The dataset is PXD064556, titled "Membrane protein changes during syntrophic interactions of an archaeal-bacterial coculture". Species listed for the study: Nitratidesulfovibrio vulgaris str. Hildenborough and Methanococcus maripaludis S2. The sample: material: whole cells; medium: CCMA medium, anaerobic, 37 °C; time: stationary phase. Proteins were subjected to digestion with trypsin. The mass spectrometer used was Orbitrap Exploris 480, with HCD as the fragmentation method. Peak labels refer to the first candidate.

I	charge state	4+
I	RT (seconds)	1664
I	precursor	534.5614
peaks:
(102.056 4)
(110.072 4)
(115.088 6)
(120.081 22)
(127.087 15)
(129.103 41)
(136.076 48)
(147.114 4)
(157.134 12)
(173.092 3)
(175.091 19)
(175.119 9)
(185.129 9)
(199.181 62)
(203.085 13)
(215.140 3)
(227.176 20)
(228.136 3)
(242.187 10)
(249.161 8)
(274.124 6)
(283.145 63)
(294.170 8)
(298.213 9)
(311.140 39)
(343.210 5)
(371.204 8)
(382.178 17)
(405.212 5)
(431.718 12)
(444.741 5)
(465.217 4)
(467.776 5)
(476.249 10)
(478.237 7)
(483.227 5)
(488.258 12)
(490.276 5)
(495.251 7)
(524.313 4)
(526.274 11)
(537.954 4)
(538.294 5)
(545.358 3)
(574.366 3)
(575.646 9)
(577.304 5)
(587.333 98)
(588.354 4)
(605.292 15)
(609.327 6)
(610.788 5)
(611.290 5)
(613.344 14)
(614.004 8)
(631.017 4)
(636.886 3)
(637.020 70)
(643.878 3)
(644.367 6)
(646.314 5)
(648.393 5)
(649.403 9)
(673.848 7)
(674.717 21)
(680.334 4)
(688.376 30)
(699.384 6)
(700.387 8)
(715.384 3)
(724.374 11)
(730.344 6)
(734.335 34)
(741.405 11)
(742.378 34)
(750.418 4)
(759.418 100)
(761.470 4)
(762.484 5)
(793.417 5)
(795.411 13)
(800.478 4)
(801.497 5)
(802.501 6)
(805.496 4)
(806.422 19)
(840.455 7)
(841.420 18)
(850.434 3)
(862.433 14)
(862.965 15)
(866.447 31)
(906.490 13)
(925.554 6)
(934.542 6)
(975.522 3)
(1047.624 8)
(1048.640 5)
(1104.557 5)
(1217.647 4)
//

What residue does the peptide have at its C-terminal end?
Arginine (R).

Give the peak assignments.
175.12: y1 +R
405.21: y3 +TE
476.25: y4 +A
605.29: y5 +E
734.34: y6 +E
862.43: y7 +K
431.72: y7^2+
975.52: y8 +I
488.26: y8^2+
1104.56: y9 +E
1217.65: y10 +L
609.33: y10^2+
673.85: y11^2+ +E
742.38: y12^2+ +H
495.25: y12^3+
806.42: y13^2+ +K
537.95: y13^3+
862.97: y14^2+ +L
575.65: y14^3+
613.34: y15^3+ +L
637.02: y16^3+ +A
674.72: y17^3+ +L
227.18: b2 +LL
298.21: b3 +A
199.18: a2
102.06: immonium E
110.07: immonium H

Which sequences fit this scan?
LLALLKHELEIKEEATER (high)
Likely also present: YFATPFPAR, 2+, precursor 535.28. Ions: b2 311.14, y3 343.21, b3 382.18, b4 483.23, y4 490.28, y5 587.33, y6 688.38, y7 759.42, y8 906.49